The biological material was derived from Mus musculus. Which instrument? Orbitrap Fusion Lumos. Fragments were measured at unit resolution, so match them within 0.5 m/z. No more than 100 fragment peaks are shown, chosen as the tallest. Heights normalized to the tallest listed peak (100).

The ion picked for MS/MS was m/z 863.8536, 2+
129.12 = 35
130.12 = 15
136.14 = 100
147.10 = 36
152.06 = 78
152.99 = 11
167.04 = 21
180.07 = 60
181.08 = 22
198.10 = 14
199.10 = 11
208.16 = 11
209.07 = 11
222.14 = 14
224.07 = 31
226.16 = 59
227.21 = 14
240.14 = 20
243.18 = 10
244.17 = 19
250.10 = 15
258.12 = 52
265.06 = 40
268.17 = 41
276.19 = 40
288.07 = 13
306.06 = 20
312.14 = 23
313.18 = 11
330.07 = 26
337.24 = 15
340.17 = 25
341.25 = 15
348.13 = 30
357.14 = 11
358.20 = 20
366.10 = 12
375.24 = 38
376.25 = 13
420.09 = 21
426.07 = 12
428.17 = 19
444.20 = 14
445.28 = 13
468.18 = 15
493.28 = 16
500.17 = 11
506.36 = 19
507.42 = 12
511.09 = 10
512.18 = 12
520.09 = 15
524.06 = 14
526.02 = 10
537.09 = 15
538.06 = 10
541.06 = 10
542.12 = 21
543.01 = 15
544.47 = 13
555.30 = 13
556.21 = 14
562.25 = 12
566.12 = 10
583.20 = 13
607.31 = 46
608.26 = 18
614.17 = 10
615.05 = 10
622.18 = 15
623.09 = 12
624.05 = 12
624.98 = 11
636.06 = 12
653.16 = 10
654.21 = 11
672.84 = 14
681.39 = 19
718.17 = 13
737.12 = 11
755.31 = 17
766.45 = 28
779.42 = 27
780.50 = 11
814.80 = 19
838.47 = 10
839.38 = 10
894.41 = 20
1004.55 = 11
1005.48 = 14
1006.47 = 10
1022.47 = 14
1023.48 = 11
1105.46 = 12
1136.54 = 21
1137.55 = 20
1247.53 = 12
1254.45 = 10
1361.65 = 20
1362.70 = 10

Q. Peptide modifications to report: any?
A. Yes, specifically phosphorylation on S1.

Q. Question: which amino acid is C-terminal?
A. Residue: lysine (K).

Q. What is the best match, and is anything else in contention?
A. S(ph)PTPQNQDGDTMVEK
Assignment confidence: 99%

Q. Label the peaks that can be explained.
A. 147.10 y1, 276.19 y2, 375.24 y3, 506.36 y4, 779.42 y7, 894.41 y8, 1136.54 y10, 1361.65 y12, 681.39 y12^2, 265.06 b2, 366.10 b3, 129.12 y1-H2O, 258.12 y2-H2O, 358.20 y3-NH3, 1247.53 y11-NH3, 167.04 b2-H3PO4, 268.17 b3-H3PO4, 348.13 b3-H2O, 493.28 b5-H3PO4, 1254.45 b12-H3PO4, 607.31 y5 or b6-H3PO4, 1005.48 b9 or y9-NH3, 1022.47 y9 or b10-H3PO4, 376.25 y3 M+1, 1362.70 y12 M+1

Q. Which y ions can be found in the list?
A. y1, y2, y3, y4, y7, y8, y10 and y12.

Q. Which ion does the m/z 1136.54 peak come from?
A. The peak at m/z 1136.54 is y10: the last 10 residues (NQDGDTMVEK), charge 1+.

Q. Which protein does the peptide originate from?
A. Protein Aster-B (Gramd1b, Q80TI0), residues 30 to 44.

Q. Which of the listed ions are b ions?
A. b2 and b3.